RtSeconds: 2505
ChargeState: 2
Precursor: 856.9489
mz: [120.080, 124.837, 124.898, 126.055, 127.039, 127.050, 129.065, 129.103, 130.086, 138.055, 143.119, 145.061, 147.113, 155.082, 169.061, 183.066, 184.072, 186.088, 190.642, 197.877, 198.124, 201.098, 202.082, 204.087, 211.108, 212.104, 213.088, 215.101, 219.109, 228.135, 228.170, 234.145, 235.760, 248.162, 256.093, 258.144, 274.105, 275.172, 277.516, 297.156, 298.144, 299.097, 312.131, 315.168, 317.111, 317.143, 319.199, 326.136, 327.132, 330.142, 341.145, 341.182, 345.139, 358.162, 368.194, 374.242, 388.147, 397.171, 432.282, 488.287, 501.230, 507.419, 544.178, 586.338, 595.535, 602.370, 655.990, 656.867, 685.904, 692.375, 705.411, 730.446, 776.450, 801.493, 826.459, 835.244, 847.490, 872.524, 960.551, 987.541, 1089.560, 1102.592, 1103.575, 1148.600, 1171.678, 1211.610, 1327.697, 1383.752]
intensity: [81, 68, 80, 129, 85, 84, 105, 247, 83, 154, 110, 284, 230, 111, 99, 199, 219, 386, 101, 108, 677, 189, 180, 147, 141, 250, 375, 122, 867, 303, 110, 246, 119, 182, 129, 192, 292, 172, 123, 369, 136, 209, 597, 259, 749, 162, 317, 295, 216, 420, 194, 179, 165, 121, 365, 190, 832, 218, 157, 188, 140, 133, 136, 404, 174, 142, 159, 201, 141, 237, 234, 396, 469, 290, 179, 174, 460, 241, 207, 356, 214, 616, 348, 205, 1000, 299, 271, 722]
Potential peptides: {"GSGQPDPNLAASSALLSK": "probable"}
PTMs: none | Molecular formula: C72H121N21O27 | Calculated mass: 1711.8741 Da | Matched intensity: 29% | Backbone bonds with an ion: 9 of 17 | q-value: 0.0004 | Protein: Peroxidase 10 (PER10, Q9FX85) | Location: 234-251 | Stretches of unproven order: G1-S2, P5-D6, P7-L9, S12-L16
Marked peaks: 147.113 y1; 234.145 y2; 705.411 y7; 776.450 y8; 847.490 y9; 1171.678 y12; 586.338 y12^2; 1383.752 y14; 692.375 y14^2; 145.061 b2; 202.082 b3; 330.142 b4; 129.103 y1-18; 130.086 y1-17; 127.050 b2-18; 184.072 b3-18; 312.131 b4-18; 327.132 int(DPN); 341.145 int(QPD)

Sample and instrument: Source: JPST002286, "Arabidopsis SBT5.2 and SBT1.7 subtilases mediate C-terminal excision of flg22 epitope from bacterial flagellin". Proteins were cut into peptides with trypsin. Data were collected with HCD fragmentation on Q Exactive.